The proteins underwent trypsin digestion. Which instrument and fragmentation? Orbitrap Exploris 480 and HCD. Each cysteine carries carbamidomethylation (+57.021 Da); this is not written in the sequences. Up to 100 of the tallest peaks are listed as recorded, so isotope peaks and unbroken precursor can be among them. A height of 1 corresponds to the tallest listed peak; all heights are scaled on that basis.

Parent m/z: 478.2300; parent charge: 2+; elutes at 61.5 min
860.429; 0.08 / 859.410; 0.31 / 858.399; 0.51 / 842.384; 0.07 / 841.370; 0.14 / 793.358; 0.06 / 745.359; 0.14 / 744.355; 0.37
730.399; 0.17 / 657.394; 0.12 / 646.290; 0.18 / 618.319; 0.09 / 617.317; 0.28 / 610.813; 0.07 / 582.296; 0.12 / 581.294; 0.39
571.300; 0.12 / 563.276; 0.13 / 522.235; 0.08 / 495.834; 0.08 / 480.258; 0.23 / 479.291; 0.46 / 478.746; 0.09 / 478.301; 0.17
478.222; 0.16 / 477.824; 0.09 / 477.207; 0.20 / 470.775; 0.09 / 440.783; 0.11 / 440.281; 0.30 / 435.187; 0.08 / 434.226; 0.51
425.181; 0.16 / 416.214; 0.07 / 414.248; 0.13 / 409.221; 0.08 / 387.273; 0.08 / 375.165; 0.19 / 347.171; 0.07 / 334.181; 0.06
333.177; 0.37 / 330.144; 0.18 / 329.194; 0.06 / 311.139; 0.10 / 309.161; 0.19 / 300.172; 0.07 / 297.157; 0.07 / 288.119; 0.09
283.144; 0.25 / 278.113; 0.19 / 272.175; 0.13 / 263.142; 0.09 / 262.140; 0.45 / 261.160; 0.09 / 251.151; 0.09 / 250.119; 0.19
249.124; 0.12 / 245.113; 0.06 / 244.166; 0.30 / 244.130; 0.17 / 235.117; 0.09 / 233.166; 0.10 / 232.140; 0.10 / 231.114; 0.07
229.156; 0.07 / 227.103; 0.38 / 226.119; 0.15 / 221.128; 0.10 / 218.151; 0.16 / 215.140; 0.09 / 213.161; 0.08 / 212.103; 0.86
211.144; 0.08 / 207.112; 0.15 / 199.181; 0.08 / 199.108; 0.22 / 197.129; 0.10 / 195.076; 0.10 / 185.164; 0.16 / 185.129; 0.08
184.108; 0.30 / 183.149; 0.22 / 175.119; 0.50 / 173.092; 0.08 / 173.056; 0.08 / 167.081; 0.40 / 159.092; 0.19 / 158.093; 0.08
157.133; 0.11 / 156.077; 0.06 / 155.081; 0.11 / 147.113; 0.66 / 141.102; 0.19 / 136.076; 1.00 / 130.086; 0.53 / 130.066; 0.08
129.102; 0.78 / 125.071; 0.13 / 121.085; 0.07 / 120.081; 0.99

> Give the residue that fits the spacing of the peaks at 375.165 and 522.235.
Gap 147.070: phenylalanine (F), residue mass 147.068.

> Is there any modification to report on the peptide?
Modifications to report: none.

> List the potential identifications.
PNYFTADK
Estimated confidence: 0.99

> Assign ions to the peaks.
F immonium 120.081 | F immonium 13C 121.085 | y1-H2O 129.102 | y1-NH3 130.086 | Y immonium 136.076 | y1 147.113 | internal TA-H2O 155.081 | internal TA 173.092 | a2 184.108 | b2-NH3 195.076 | b2 212.103 | internal FT-CO 221.128 | internal FT-H2O 231.114 | y2-H2O 244.130 | y2-NH3 245.113 | internal FT 249.124 | internal NY-CO 250.119 | y2 262.140 | y2 13C 263.142 | internal NY 278.113 | internal YF-CO 283.144 | internal TAD 288.119 | internal YF 311.139 | y3 333.177 | y3 13C 334.181 | a3 347.171 | b3 375.165 | y4-H2O 416.214 | internal NYF 425.181 | y4 434.226 | internal FTAD 435.187 | b4 522.235 | y5 581.294 | y5 13C 582.296 | y6 744.355 | y6 13C 745.359 | y7-NH3 841.370 | y7 858.399

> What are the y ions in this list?
y1, y2, y3, y4, y5, y6 and y7.

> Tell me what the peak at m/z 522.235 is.
The ion observed at m/z 522.235 is b4. It represents the first 4 residues (PNYF), charge 1+.

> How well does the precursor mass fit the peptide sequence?
Calculated m/z 478.2296 implies an error of +0.8 ppm.